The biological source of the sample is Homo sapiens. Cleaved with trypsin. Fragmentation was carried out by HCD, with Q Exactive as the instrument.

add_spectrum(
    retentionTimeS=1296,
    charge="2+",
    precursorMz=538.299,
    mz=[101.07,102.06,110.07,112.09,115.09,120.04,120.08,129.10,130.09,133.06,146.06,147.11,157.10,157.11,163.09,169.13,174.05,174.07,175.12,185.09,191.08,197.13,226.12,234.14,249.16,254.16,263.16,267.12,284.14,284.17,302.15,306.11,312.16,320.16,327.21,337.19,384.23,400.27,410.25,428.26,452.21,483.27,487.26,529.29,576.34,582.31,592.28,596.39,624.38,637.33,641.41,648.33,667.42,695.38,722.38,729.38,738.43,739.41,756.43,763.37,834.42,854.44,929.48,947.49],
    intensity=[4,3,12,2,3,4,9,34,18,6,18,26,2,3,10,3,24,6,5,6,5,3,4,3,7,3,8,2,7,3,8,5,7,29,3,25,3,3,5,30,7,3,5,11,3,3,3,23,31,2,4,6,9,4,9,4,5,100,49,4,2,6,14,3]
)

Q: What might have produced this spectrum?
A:
1) RVATPVDW[Trp->Kynurenin]K [highly likely, 90%]

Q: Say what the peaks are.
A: [(112.09, "imm. R-NH3"), (129.10, "y1-H2O"), (130.09, "y1-NH3"), (147.11, "y1"), (169.13, "PV-CO internal"), (197.13, "PV internal"), (254.16, "b5-H2O++"), (263.16, "b5++"), (306.11, "DW[Trp->Kynurenin] internal"), (312.16, "PVD internal"), (320.16, "y2-NH3"), (327.21, "b3"), (337.19, "y2"), (400.27, "a4"), (410.25, "b4-H2O"), (428.26, "b4"), (452.21, "y3"), (529.29, "precursor-H2O++"), (596.39, "a6"), (624.38, "b6"), (648.33, "y5"), (722.38, "b7-NH3"), (739.41, "b7"), (929.48, "b8")]

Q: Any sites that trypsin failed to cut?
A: 1 left uncut: after R1.

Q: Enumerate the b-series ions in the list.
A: b3, b4, b5, b6, b7 and b8.